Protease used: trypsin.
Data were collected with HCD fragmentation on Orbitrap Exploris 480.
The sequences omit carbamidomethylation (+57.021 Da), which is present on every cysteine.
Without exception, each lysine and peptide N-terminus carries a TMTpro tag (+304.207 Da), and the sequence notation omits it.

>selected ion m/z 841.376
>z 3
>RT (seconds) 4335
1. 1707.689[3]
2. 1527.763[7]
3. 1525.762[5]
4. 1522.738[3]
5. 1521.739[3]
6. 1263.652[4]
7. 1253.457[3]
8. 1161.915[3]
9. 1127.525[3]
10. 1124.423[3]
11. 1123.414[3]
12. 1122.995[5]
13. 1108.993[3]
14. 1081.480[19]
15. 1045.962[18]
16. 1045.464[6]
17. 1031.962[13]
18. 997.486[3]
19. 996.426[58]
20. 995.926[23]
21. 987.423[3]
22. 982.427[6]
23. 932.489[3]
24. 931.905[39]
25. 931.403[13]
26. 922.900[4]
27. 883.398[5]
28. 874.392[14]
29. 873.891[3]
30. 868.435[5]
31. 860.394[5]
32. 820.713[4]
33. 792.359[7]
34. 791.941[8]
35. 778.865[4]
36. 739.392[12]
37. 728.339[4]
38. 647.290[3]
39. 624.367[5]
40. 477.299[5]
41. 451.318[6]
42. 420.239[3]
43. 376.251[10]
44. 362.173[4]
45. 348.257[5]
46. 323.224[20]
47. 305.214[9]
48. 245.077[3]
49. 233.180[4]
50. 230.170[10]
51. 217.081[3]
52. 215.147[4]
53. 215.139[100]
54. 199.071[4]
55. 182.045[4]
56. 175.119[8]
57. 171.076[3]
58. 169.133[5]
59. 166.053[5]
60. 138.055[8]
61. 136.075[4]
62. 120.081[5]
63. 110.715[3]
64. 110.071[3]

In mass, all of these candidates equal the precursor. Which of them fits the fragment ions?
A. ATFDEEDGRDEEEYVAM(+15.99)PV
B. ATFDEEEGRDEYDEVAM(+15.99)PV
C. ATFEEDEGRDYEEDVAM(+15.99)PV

The answer is B. Count of matched b and y ions: 10 for A, 13 for B and 9 for C.

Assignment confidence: near certain, 99%
Explained peaks: 120.081 Imm-F | 136.075 Imm-Y | 215.139 y(2) | 305.214 cleaved tag | 348.257 a(1) | 362.173 y(3) | 376.251 b(1) | 477.299 b(2) | 624.367 b(3) | 739.392 b(4) | 792.359 b(11)++ | 868.435 b(5) | 873.891 b(12)++ | 931.403 b(13)++ | 995.926 b(14)++ | 997.486 b(6) | 1045.464 b(15)++